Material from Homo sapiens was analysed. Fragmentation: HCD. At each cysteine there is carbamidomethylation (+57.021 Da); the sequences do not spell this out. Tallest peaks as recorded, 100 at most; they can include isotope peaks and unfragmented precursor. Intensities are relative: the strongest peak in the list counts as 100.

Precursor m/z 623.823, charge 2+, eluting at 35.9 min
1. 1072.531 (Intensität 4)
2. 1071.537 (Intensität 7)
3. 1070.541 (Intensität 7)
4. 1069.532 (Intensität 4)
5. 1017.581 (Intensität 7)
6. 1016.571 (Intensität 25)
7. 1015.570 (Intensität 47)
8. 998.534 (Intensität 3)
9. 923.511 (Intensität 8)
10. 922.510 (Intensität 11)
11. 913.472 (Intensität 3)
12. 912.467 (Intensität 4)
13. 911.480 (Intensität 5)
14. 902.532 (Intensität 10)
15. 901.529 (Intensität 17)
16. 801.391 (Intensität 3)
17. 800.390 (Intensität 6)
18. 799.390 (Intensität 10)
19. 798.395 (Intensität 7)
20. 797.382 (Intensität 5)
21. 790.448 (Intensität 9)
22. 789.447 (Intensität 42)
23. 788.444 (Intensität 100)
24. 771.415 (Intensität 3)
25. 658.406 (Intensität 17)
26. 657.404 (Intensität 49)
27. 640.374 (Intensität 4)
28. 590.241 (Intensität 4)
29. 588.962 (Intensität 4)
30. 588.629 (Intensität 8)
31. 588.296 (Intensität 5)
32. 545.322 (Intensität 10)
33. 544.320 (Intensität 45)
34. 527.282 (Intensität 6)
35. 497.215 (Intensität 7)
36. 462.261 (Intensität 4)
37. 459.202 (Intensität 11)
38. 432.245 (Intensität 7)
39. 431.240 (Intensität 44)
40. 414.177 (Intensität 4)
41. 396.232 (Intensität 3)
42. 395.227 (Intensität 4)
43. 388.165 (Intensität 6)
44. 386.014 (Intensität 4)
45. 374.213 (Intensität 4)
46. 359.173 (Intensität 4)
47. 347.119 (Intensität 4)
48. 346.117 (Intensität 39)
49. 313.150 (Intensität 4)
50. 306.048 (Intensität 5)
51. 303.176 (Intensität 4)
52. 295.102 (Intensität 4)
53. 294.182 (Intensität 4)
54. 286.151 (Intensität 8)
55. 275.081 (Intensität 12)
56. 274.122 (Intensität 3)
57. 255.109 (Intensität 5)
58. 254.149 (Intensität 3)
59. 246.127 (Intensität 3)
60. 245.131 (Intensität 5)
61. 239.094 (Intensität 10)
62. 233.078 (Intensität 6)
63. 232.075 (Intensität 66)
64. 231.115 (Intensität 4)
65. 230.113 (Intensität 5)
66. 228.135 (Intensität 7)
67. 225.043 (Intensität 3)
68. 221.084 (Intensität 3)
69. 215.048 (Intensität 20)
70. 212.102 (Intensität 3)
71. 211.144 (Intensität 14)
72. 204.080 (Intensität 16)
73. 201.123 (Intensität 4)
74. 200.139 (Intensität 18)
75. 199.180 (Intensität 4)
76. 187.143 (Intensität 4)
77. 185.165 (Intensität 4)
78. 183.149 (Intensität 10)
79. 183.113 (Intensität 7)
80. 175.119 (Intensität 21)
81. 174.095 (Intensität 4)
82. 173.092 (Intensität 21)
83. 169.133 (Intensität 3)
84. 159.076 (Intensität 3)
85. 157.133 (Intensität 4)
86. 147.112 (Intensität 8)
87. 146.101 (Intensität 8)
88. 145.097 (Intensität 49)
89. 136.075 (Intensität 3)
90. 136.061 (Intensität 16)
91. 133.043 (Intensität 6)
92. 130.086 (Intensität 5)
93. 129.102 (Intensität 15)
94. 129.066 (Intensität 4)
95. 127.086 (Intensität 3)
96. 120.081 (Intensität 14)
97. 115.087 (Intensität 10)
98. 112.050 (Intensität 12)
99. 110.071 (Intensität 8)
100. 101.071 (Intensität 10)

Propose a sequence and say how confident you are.
ACNIMLLGAQR
Confidence in the match: 99%

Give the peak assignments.
101.071 [imm Q], 129.066 [internal-GA], 133.043 [imm C(cam)], 175.119 [y1], 200.139 [internal-NI-CO], 204.080 [a2], 228.135 [internal-NI], 232.075 [b2], 233.078 [b2 isotope], 245.131 [internal-IM], 275.081 [internal-CN], 286.151 [y2-NH3], 303.176 [y2], 346.117 [b3], 347.119 [b3 isotope], 359.173 [internal-NIM], 374.213 [y3], 388.165 [internal-CNI], 431.240 [y4], 432.245 [y4 isotope], 459.202 [b4], 544.320 [y5], 545.322 [y5 isotope], 590.241 [b5], 640.374 [y6-NH3], 657.404 [y6], 658.406 [y6 isotope], 771.415 [y7-NH3], 788.444 [y7], 789.447 [y7 isotope], 790.448 [y7 2nd isotope], 798.395 [b7-H2O], 799.390 [b7-NH3], 800.390 [b7-NH3 isotope], 801.391 [b7-NH3 2nd isotope], 901.529 [y8], 902.532 [y8 isotope], 998.534 [y9-NH3], 1015.570 [y9], 1016.571 [y9 isotope], 1017.581 [y9 2nd isotope]